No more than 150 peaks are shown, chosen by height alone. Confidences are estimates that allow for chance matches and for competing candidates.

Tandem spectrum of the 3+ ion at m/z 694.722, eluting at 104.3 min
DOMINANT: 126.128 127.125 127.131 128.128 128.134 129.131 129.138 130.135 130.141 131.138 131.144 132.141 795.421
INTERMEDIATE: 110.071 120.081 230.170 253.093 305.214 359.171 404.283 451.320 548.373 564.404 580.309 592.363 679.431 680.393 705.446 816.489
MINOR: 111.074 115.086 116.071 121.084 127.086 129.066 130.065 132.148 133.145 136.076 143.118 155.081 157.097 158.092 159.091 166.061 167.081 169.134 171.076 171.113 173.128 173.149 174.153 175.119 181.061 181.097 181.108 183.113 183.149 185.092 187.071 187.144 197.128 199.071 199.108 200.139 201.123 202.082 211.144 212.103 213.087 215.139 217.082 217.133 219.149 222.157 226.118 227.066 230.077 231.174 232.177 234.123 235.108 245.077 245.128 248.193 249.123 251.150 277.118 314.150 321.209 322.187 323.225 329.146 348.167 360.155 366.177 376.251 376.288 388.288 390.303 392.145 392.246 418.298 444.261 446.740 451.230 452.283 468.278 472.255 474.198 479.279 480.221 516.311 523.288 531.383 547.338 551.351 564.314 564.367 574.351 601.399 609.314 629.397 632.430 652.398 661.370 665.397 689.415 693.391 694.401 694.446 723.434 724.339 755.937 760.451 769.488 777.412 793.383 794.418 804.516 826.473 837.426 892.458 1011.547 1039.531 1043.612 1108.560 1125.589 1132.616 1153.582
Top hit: [TMTpro]-VFEDPFNIHDLK[TMTpro] [0.99]
Modifications: a TMTpro tag on the N-terminus and a TMTpro tag on K12
Chemical formula: C85[13C]14H150N18[15N]4O26
Calculated monoisotopic mass: 2081.1443 Da
Intensity explained: 75%
Source protein: ATP-dependent 6-phosphofructokinase, liver type (Pfkl, P12382)
Location: 594-605
Taxon: Mus musculus
Observed mass: 2081.144 Da
Cleavage: one end was not made by the enzyme
Order not fixed by the main ion series: P5-F6
Fragment assignments: [(451.32, "y_1"), (564.40, "y_2"), (679.43, "y_3"), (816.49, "y_4"), (1043.61, "y_6"), (404.28, "b_1"), (551.35, "b_2"), (680.39, "b_3"), (795.42, "b_4"), (1153.58, "b_7"), (777.41, "b_4-H2O"), (376.29, "a_1"), (652.40, "a_3"), (1125.59, "a_7"), (185.09, "internal DP-CO"), (213.09, "internal DP"), (217.08, "internal ED-CO"), (217.13, "internal PF-CO"), (227.07, "internal ED-H2O"), (245.08, "internal ED"), (245.13, "internal PF"), (249.12, "internal FE-CO"), (251.15, "internal IH"), (253.09, "internal HD"), (277.12, "internal FE"), (359.17, "internal PFN"), (360.16, "internal DPF"), (366.18, "internal IHD"), (392.15, "internal FED"), (472.26, "internal PFNI"), (474.20, "internal DPFN"), (480.22, "internal NIHD"), (609.31, "internal PFNIH"), (724.34, "internal PFNIHD"), (110.07, "imm H"), (120.08, "imm F"), (305.21, "intact tag"), (126.13, "reporter ion"), (127.13, "reporter ion"), (127.13, "reporter ion"), (128.13, "reporter ion"), (128.13, "reporter ion"), (129.13, "reporter ion"), (129.14, "reporter ion"), (130.14, "reporter ion"), (130.14, "reporter ion"), (131.14, "reporter ion"), (131.14, "reporter ion"), (132.14, "reporter ion"), (132.15, "reporter ion"), (133.15, "reporter ion"), (111.07, "imm H M+1"), (121.08, "imm F M+1")]

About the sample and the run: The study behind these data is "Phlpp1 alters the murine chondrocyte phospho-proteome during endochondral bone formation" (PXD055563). The origin of the sample is Mus musculus. Recorded for this sample: material: chondrocytes; extract: total protein (unenriched); fraction: 08. The enzyme used for digestion was trypsin. Instrument of acquisition: Orbitrap Fusion Lumos.